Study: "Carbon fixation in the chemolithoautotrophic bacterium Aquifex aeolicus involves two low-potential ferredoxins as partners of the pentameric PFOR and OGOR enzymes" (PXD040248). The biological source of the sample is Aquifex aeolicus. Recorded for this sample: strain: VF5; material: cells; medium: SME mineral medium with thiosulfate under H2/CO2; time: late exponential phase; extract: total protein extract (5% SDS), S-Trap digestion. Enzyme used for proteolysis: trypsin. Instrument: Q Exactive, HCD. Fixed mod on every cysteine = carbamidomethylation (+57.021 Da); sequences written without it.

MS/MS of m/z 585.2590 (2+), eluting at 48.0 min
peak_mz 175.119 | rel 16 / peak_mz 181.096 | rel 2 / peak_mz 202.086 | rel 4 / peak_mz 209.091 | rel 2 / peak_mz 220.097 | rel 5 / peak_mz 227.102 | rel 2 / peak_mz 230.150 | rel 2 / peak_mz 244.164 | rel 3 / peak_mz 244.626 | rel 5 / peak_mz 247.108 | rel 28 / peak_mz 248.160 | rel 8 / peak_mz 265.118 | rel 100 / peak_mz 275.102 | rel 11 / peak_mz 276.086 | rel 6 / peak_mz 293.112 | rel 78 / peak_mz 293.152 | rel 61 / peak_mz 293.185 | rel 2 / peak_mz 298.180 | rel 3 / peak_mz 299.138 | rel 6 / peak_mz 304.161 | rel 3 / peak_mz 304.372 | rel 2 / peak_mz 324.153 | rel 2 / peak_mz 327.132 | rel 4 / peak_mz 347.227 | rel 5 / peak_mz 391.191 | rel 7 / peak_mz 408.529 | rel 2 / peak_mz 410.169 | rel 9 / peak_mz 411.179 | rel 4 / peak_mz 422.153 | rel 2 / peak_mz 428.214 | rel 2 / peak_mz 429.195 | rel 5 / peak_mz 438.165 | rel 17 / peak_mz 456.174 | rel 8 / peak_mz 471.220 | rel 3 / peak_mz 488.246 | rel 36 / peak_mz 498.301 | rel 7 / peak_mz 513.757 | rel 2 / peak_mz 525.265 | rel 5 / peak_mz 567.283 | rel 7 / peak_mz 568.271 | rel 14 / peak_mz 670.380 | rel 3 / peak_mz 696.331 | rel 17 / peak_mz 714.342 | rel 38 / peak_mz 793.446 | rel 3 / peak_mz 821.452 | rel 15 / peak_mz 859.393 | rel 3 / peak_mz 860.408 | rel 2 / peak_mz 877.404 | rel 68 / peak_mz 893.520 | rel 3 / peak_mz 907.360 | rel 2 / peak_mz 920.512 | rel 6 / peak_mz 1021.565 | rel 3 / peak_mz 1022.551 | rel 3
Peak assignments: 175.119 y1 +R | 304.161 y2 +E | 391.191 y3 +S | 488.246 y4 +P | 244.626 y4++ | 293.152 y5++ +P | 714.342 y6 +E | 877.404 y7 +Y | 293.112 b2 +EY | 456.174 b3 +Y | 471.220 y4-NH3 | 567.283 y5-H2O | 568.271 y5-NH3 | 696.331 y6-H2O | 859.393 y7-H2O | 275.102 b2-H2O | 438.165 b3-H2O | 265.118 a2 | 209.091 int. EP-H2O | 227.102 int. EP | 299.138 int. YY-CO | 324.153 int. EPP | 327.132 int. YY
Peptide call: EYYEPPSER
Match confidence: confident
Theoretical neutral mass: 1168.5037 Da
Error: -0.2 ppm
Explained intensity: 78%
Bonds covered: 7 of 8
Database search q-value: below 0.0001
Source protein: Small ribosomal subunit protein bS21 (rpsU, O67028)
Protein's organism: Aquifex aeolicus
Precursor neutral mass: 1168.503 Da